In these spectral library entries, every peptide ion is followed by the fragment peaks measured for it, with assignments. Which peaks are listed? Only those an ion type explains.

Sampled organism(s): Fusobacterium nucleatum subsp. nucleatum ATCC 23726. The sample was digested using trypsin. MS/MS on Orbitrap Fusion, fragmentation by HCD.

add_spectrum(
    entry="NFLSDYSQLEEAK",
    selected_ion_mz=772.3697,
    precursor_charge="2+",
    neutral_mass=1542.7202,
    Mz=np.array([234.124,136.076,262.119,1169.534,375.204,215.139,201.124,804.414,476.236,147.113,967.476,589.320,329.183,243.134,1282.618,1082.503,218.150,347.193,233.165,201.087,458.225,358.176,216.098,130.086,357.193,173.092,245.093,251.103,717.379,261.160,372.177,379.163]),
    height=np.array([100,35,35,30,26,26,24,19,17,17,16,15,14,14,13,11,10,10,9,9,8,8,8,7,6,6,5,4,4,4,4,4]),
    label=["a2","imm(Y)","b2","y10","b3","int(LE-CO)","y2-NH3","y7","y4","y1","y8","y5","y3-H2O","int(LE)","y11","y9","y2","y3","int(FL-CO)","int(EA)","y4-H2O","b3-NH3","int(SQ)","y1-NH3","b3-H2O","int(EA-CO)","b2-NH3","int(YS)","y6","int(FL)","int(LEE)","int(YSQ)"]
)
Est. probability: 99%

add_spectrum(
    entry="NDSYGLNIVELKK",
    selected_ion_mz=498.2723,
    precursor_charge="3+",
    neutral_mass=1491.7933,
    Mz=np.array([129.102,616.404,136.076,147.113,517.336,843.532,275.208,230.078,130.086,388.293,1013.636,729.489,285.156,308.125,202.083,342.203,213.051,299.099,456.246,448.220,398.241,257.198,327.204,507.323,371.229,212.067,422.270,317.110]),
    height=np.array([100,66,66,61,42,35,32,29,27,26,24,22,20,19,19,16,12,11,10,9,9,9,8,8,7,6,6,6]),
    label=["y1-H2O","y5","imm(Y)","y1","y4","y7","y2","b2","y1-NH3","y3","y9","y6","int(GLN)","int(SYG)","a2","int(IVE)","b2-NH3","b3-H2O","int(NIVE)","int(YGLN)","int(GLNI)","y2-H2O","int(NIV)","y9^2+","int(ELK)","b2-H2O","y7^2+","b3"]
)
Est. probability: 99%